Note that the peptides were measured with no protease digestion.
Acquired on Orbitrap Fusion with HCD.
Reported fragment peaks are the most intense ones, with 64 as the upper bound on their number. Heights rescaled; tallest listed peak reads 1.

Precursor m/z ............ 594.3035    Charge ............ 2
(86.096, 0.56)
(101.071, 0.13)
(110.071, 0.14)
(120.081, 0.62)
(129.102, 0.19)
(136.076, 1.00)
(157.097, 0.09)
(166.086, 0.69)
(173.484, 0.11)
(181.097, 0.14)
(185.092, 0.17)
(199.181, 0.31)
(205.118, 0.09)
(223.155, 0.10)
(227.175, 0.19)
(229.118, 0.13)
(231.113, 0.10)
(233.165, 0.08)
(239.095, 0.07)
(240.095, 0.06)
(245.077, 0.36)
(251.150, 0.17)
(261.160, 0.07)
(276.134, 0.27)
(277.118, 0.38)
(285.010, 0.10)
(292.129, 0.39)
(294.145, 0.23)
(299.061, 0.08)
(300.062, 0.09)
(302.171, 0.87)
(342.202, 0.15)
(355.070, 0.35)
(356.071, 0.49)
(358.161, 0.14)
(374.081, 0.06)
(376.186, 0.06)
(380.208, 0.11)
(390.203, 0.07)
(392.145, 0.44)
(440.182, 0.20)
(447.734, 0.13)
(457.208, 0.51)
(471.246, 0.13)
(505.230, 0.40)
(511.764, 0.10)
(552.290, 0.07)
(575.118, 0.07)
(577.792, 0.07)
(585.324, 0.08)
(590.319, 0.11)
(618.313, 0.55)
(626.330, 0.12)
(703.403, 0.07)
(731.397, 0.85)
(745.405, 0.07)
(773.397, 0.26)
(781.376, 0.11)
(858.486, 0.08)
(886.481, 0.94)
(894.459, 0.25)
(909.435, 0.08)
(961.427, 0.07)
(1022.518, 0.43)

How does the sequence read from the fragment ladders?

Precursor record: m/z 594.3035 | charge 2+ | neutral mass 1186.592 Da.

Reading the y ions from the C-terminus, with water plus a proton (19.018) as the start:
y1 166.086: +147.068 = F
y2 294.145: +128.059 = Q
y3 457.208: +163.063 = Y
y? 961.427: +504.219 = a gap (residues unknown)
What is left from the last y ion to MH+: 226.17 = a gap consistent with L/I + L/I

Starting from a proton (1.007), the b series reads from the N-terminus:
b2 227.175: +226.168 = a gap consistent with L/I + L/I
b3 342.202: +115.027 = D
b4 471.246: +129.044 = E
b5 618.313: +147.067 = F
b6 731.397: +113.084 = L/I
b7 894.459: +163.062 = Y
b8 1022.518: +128.059 = Q
From the final b ion to the full peptide (MH+, water subtracted): 147.07 = F

Putting the steps together: <gap 226.168>DEFLYQF. This is not a full sequence. Leu and Ile weigh the same, so both are written L.

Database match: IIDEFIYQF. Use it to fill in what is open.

226.168 Da is II, whose residues add up to 226.168.
The whole peptide comes to 1186.591 Da, against 1186.592 measured.

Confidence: firm, 99%
Peak labels: 166.086 (y1); 294.145 (y2); 457.208 (y3); 961.427 (y7); 227.175 (b2); 342.202 (b3); 471.246 (b4); 618.313 (b5); 731.397 (b6); 894.459 (b7); 1022.518 (b8); 276.134 (y2-H2O); 277.118 (y2-NH3); 440.182 (y3-NH3); 199.181 (a2); 590.319 (a5); 703.403 (a6); 229.118 (ID internal); 233.165 (FI-CO internal); 245.077 (DE internal); 261.160 (FI internal); 292.129 (YQ internal); 358.161 (IDE internal); 390.203 (EFI internal); 392.145 (DEF internal); 505.230 (IDEF internal); 86.096 (imm. L/I); 101.071 (imm. Q); 120.081 (imm. F); 136.076 (imm. Y)
Likely co-fragmented peptide: HLFIDFLPSV [z=2] - 205.118 (y2); 251.150 (b2); 302.171 (y3); 626.330 (b5); 773.397 (b6); 886.481 (b7)